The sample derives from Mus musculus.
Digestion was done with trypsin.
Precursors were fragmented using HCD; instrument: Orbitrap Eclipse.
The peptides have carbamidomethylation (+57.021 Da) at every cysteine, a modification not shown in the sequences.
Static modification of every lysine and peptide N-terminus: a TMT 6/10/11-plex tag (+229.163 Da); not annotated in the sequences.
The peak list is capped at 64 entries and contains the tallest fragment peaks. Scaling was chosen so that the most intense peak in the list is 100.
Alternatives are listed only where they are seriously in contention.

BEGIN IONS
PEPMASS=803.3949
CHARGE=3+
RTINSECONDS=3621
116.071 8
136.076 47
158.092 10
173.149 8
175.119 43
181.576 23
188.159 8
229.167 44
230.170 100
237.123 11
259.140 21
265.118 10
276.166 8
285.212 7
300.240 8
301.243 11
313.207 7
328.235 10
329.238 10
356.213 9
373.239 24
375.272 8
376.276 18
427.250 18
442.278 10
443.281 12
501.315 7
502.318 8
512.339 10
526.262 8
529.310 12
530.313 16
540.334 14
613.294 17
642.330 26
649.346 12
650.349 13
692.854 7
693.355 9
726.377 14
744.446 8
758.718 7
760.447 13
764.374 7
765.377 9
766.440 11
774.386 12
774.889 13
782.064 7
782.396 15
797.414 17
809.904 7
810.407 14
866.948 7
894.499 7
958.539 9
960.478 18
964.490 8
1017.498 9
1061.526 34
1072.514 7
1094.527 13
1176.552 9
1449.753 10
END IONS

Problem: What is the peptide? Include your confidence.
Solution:
- M(ox)NISRQEQDTYALSSYTR (confidence 0.99)

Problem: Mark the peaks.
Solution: 136.08 (imm. Y), 158.09 (y1-17), 175.12 (y1), 230.17 (whole tag), 259.14 (y2-17), 276.17 (y2), 427.25 (b2-64), 526.26 (y4), 540.33 (b3-64), 613.29 (y5), 726.38 (y6), 782.06 (precursor-64^3+), 782.40 (precursor-64^3+ isotope), 797.41 (y7), 960.48 (y8), 1061.53 (y9), 1176.55 (y10)

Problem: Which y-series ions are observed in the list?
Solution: y1, y2, y4, y5, y6, y7, y8, y9 and y10.

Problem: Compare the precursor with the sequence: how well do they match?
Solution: Calculation gives m/z 803.3953, hence an error of -0.5 ppm.

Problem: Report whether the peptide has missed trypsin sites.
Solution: 1, namely after R5.

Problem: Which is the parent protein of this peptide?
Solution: Acetyl-CoA acetyltransferase, mitochondrial (Acat1, Q8QZT1), residues 201 to 218.